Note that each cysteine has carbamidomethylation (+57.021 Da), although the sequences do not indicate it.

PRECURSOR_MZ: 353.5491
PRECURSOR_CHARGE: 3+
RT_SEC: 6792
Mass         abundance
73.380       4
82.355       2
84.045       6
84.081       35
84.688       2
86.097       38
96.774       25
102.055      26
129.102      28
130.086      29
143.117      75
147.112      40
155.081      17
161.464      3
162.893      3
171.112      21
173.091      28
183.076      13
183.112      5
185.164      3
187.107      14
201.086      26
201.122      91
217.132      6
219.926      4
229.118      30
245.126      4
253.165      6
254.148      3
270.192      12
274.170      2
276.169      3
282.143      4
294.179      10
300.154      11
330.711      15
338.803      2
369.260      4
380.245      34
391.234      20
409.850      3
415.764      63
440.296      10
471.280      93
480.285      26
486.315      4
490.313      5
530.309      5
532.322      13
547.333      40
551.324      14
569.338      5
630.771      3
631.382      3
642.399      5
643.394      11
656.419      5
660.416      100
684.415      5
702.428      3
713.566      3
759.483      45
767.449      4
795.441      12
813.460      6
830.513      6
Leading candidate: VEAVIRPFK
ID confidence: 0.45
Runners-up: VEAIVRPFK 0.30
Observed mass: 1057.625 Da
What each peak is, assuming the first: y5 (660.416) | y8-H2O^2 (471.280) | a2 (201.122) | int. AV-CO (143.117) | y7^2 (415.764) | y6 (759.483) | y4 (547.333) | y1 (147.112) | immonium L/I (86.097) | immonium K-NH3 (84.081) | y6^2 (380.245) | b2 (229.118) | y1-NH3 (130.086) | y1-H2O (129.102) | int. EA-CO (173.091) | immonium E (102.055) | y8^2 (480.285) | int. EA (201.086) | int. AV (171.112) | y3 (391.234) | y5^2 (330.711) | int. EA-H2O (183.076) | int. IR (270.192) | b3 (300.154) | y5-NH3 (643.394) | int. AVIR (440.296) | y2 (294.179) | y7 (830.513) | immonium E-H2O (84.045) | int. PF-CO (217.132) | y4-NH3 (530.309) | int. PF (245.126) | b3-H2O (282.143) | int. VIR (369.260) | y2-H2O (276.169) | y4^2 (274.170)

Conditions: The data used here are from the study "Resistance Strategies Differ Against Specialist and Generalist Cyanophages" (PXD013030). Sample conditions: organism: Synechococcus; treatment: cyanophage infection. Enzyme used for proteolysis: trypsin. Instrument = Q Exactive; fragmentation = HCD.